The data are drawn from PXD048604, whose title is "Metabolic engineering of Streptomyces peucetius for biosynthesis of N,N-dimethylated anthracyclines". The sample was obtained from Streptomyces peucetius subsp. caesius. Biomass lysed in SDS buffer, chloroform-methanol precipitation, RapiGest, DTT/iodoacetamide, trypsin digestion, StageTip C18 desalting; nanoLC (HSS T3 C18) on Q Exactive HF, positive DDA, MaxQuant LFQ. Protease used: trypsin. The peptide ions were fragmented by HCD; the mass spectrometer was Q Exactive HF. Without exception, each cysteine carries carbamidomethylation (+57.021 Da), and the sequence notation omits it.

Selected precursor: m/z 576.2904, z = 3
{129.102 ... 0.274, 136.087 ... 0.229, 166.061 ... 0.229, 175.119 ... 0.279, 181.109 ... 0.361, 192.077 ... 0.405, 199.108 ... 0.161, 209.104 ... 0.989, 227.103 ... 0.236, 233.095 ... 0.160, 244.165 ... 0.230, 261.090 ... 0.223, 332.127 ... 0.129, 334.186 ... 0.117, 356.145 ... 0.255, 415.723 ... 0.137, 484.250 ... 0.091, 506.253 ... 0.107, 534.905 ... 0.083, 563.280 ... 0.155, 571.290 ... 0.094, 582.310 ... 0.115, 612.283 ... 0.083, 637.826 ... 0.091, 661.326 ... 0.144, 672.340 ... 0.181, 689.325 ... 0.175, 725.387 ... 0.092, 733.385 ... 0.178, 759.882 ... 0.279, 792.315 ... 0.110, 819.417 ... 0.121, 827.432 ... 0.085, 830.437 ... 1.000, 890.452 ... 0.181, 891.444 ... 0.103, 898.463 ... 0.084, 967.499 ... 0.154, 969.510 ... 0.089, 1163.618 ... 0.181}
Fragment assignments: 175.119 -> y1 +R; 506.253 -> y4 +TTE; 563.280 -> y5 +G; 733.385 -> y7 +GI; 830.437 -> y8 +P; 415.723 -> y8^2; 967.499 -> y9 +H; 484.250 -> y9^2; 1163.618 -> y11 +PV; 582.310 -> y11^2; 759.882 -> y14^2 +PEE; 209.104 -> b2 +AH; 637.826 -> y12-H2O^2; 181.109 -> a2; 199.108 -> internal PE-CO; 227.103 -> internal PE; 334.186 -> internal PVH; 356.145 -> internal PEE; 689.325 -> internal PEEPVH
Possible identities: {"AHPEEPVHPGIGTTER": "99%"}
PTMs: none | Calculated monoisotopic mass: 1725.8434 Da | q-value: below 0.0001 | Taxon: Streptomyces peucetius | Residues whose order the peaks leave open: A1-H2, P3-E5, P6-V7, G10-I11, T13-E15